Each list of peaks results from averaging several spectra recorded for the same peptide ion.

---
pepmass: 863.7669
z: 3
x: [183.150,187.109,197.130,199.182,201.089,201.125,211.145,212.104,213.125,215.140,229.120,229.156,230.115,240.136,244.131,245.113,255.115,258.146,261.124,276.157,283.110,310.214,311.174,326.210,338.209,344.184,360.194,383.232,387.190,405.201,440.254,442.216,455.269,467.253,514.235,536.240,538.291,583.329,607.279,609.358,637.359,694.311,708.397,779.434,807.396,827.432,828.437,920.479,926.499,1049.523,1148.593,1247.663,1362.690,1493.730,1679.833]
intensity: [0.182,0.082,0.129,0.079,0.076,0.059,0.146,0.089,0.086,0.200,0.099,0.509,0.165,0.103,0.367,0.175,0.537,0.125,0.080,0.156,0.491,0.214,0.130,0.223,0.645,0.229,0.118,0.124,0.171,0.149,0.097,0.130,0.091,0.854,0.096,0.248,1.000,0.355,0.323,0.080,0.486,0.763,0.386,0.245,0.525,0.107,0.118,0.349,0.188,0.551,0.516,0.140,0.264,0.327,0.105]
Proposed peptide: Q[Gln->pyro-Glu]IIEAVAAMSVMDVVELISAMEEK
Posterior probability: 0.99
Mods: cyclisation to pyroglutamate on Q1
Elemental formula: C112H189N25O38S3
Calculated monoisotopic mass: 2588.2787 Da
Protein match: Large ribosomal subunit protein bL12 (rplL, P0A7K2)
Residues: 7-30
Residues whose order the peaks leave open: Q1-I3, S10-V11, E23-K24
Explained peaks: 187.109 is internal SV, 197.130 is a2, 201.089 is internal EA, 201.125 is internal IS, 229.120 is internal VE, 258.146 is y2-H2O, 276.157 is y2, 310.214 is a3, 338.209 is b3, 387.190 is y3-H2O, 405.201 is y3, 467.253 is b4, 536.240 is y4, 538.291 is b5, 607.279 is y5, 609.358 is a6, 637.359 is b6, 694.311 is y6, 708.397 is b7, 779.434 is b8, 807.396 is y7, 920.479 is y8, 1049.523 is y9, 1148.593 is y10, 1247.663 is y11, 1362.690 is y12, 1493.730 is y13, 1679.833 is y15

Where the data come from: organism=Escherichia coli. The fragments were produced by HCD.